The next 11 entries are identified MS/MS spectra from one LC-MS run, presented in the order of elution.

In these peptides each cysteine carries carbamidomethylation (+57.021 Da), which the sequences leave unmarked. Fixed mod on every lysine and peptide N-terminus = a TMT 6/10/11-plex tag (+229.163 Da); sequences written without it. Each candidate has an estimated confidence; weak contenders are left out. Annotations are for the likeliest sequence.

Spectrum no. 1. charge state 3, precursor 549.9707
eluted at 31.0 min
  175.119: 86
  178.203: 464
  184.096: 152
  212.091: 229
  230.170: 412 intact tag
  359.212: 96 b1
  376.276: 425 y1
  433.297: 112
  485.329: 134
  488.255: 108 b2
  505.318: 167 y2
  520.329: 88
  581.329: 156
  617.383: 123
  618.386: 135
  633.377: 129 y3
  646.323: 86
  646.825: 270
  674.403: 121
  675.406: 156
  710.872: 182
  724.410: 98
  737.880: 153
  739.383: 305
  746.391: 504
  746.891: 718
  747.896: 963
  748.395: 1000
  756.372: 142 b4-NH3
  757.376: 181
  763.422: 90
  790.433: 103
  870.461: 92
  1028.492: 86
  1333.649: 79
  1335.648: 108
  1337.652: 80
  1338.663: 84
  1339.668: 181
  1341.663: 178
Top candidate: EEERLEQEK - 0.90

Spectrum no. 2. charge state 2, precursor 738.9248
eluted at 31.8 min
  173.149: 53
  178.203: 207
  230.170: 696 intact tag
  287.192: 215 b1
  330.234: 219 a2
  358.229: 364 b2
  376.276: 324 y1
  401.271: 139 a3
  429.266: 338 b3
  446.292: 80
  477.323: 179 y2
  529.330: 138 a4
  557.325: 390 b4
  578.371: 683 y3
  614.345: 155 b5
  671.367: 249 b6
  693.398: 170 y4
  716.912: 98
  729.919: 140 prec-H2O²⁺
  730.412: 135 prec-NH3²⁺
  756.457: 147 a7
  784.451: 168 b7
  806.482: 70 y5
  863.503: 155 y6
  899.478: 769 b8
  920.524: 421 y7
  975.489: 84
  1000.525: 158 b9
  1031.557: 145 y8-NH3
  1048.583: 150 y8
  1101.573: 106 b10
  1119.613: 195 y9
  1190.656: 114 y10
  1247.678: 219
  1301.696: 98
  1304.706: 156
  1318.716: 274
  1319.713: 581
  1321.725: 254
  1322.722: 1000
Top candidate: GAAQGGLDTTK - 0.99

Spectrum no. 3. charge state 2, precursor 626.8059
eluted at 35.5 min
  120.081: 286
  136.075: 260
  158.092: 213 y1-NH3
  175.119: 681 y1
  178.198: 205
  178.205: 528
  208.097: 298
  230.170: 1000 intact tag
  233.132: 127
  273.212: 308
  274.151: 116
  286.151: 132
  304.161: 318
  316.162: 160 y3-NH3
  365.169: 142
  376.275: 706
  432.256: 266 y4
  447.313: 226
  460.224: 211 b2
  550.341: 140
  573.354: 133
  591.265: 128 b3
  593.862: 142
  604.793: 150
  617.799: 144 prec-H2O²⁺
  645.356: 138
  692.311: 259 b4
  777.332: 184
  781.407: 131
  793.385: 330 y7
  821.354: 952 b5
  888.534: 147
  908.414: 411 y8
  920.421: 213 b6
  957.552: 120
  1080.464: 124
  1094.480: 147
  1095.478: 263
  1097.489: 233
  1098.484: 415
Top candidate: DDMTEVTGR - 0.99

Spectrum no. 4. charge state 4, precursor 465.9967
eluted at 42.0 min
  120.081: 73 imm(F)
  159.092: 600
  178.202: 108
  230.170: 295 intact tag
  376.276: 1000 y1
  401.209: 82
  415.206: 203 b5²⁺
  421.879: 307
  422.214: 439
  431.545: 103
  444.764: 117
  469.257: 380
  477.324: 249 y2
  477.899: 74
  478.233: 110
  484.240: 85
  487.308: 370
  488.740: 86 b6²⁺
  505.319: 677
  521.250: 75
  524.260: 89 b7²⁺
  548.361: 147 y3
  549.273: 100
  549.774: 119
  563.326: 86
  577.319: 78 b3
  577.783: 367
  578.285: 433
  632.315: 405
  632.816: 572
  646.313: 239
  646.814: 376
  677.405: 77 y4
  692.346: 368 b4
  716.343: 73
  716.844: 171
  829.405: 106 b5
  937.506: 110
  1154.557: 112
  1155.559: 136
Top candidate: FAEDHFAHEATK - 0.99

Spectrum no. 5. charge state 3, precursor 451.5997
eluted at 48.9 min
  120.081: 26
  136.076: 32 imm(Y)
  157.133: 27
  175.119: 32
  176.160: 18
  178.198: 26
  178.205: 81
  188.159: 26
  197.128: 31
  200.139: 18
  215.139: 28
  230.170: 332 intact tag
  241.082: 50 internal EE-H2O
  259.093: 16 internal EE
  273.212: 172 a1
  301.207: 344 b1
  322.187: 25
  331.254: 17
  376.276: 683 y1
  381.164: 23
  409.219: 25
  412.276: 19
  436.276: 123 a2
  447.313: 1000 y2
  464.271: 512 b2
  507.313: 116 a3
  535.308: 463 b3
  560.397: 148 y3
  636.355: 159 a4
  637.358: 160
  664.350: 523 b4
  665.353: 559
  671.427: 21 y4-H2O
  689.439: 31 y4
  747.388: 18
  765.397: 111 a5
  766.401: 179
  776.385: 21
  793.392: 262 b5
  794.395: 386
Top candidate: AYAEELAK - 0.99

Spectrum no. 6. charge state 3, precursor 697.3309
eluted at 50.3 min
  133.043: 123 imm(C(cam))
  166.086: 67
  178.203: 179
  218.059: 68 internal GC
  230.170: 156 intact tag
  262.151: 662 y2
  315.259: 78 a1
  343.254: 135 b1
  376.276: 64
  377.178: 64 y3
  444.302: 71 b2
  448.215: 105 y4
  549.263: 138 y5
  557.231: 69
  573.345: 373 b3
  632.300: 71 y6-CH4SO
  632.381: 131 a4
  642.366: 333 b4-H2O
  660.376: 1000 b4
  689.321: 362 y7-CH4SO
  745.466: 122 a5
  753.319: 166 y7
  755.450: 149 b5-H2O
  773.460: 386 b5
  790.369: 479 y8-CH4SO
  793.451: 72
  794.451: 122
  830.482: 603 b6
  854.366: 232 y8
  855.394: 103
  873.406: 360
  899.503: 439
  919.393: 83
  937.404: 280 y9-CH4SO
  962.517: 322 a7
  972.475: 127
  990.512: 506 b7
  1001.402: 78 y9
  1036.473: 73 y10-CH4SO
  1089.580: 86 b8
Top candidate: ITESIGCVM(ox)TGM(ox)TADSR - 0.99

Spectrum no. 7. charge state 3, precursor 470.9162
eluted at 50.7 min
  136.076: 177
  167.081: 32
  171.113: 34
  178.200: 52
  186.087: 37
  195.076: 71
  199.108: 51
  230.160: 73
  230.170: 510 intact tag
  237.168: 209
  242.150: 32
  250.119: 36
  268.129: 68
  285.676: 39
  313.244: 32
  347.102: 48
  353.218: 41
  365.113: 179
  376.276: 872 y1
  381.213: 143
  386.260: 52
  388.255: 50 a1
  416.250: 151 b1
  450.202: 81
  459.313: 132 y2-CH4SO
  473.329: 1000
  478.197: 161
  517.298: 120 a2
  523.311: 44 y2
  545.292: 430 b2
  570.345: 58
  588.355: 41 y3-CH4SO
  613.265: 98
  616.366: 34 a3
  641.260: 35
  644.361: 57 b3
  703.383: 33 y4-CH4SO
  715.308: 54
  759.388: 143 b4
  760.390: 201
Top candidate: WEVDEM(ox)K - 0.99

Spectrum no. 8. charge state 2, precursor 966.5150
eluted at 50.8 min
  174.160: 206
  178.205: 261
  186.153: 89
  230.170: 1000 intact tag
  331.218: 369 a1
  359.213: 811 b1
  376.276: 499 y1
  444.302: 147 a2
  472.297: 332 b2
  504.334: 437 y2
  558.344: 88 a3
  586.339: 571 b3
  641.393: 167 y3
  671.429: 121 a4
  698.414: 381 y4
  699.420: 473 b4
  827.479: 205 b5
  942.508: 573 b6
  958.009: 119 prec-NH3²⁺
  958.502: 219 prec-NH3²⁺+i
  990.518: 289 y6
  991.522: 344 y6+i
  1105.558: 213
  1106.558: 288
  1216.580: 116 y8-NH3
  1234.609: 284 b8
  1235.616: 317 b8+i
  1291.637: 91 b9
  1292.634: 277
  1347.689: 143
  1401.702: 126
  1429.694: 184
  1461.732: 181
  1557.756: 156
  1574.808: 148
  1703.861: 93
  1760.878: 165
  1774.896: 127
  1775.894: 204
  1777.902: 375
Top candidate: EINLQDYEGHQK - 0.99

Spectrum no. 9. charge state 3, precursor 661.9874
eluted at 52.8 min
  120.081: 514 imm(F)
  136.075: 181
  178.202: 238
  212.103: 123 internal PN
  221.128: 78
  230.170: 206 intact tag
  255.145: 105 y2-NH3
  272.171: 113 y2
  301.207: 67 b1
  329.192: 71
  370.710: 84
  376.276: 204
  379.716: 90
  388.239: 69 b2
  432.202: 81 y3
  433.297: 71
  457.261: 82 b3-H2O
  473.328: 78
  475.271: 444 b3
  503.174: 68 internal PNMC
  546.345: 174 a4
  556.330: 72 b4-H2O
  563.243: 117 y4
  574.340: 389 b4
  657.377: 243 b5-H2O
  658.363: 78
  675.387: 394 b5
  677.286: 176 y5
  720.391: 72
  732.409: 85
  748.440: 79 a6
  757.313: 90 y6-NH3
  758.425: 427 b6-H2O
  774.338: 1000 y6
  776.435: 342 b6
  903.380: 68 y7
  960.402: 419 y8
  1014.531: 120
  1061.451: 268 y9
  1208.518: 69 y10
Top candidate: ASSVTTFTGEPNMCPR - 0.99

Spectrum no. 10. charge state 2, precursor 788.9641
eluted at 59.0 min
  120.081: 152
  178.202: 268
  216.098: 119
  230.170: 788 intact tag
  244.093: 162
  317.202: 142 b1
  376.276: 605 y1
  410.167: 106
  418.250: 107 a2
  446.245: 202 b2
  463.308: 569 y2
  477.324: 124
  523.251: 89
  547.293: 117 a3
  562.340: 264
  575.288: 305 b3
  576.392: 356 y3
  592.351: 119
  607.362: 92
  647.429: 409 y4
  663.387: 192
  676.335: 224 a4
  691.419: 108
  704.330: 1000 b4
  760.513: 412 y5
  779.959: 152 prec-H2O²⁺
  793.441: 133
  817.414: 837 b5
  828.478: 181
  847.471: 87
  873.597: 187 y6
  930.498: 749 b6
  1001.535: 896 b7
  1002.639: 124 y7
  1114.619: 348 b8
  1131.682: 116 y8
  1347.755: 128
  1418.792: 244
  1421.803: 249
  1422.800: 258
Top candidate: SEEEILAISK - 0.99

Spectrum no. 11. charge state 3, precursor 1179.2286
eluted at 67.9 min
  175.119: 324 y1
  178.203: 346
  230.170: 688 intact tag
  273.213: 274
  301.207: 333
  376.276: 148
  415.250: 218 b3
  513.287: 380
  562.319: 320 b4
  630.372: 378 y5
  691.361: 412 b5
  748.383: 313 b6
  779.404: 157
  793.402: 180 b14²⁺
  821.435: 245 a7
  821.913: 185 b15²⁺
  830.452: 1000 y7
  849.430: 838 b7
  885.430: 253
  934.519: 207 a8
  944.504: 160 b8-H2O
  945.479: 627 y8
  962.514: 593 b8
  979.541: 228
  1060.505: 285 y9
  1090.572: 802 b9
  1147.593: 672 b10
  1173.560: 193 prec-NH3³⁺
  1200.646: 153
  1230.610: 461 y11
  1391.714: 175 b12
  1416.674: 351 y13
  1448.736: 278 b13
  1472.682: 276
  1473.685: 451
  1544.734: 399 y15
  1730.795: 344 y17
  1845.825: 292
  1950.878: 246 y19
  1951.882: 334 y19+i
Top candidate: GGAFEGTLQGPFGHGYGEGAGEGIDDAEWVVAR - 0.99

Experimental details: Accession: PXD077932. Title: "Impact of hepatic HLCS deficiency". The sample was taken from Mus musculus. Sample details: run type: fraction series; material: liver; genotype: Hlcs floxed; time: 24 h fasted; tmt mix: eGFP-injected control and iCre-injected Hlcs liver knockout; fraction: 14. Digestion was done with trypsin. Instrument and fragmentation method: Orbitrap Fusion Lumos, HCD.